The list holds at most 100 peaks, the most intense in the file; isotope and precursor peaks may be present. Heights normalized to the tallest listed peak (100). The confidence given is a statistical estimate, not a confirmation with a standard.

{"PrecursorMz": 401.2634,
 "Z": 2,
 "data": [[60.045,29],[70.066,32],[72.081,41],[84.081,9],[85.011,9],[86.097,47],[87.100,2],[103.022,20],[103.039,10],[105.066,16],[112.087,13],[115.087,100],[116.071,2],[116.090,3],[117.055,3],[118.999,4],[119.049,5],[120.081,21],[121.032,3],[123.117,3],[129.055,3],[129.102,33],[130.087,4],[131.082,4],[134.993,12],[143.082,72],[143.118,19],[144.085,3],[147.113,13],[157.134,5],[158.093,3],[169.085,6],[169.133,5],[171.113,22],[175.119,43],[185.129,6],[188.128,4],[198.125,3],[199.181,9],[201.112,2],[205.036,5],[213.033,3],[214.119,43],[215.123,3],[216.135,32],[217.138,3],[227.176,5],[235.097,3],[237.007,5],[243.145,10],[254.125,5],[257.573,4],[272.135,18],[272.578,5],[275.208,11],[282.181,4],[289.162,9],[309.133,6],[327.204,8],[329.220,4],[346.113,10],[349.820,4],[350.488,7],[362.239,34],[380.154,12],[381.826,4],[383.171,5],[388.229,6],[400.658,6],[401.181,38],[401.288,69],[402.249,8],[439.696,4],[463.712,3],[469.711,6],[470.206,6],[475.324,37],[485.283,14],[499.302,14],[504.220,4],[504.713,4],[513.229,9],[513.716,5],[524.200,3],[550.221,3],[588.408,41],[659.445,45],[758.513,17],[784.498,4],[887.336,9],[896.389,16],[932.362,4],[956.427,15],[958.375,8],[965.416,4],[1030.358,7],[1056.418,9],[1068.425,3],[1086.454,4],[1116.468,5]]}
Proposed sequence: (carb)-VALISKK
Reliability: strong
Modifications: carbamylation on the N-terminus
Theoretical neutral mass: 800.5120 Da
Matched intensity: 48%
Backbone bonds with an ion: 6 of 6
Species: Saccharomyces cerevisiae
Precursor neutral mass: 800.512 Da
Order not shown by the fragments: none
Matched peaks: immonium S (60.045), immonium V (72.081), immonium K-NH3 (84.081), immonium L/I (86.097), immonium L/I iso1 (87.100), a_1 (115.087), a_1 iso1 (116.090), y_1-H2O (129.102), y_1-NH3 (130.087), b_1 (143.082), b_1 iso1 (144.085), y_1 (147.113), int AL-CO (157.134), int AL (185.129), int SK-H2O (198.125), int LI-CO (199.181), b_2 (214.119), b_2 iso1 (215.123), int SK (216.135), int SK iso1 (217.138), int LI (227.176), y_2 (275.208), b_3 (327.204), int ISK (329.220), y_3 (362.239), y_4 (475.324), y_5 (588.408), y_6 (659.445)

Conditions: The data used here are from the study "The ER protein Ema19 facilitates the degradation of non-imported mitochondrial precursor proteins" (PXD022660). The study covers Chlamydomonas reinhardtii and Saccharomyces cerevisiae. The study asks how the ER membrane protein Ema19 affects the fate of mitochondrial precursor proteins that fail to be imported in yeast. Sample details: material: cell lysate; medium: full medium with 2% glucose; extract: GFP-Trap co-immunoprecipitation, on-bead tryptic digest. Proteins were subjected to digestion with trypsin. The instrument used was Q Exactive HF. Peaks come from MaxQuant's processed lists, in which most multiply charged fragments are given as 1+.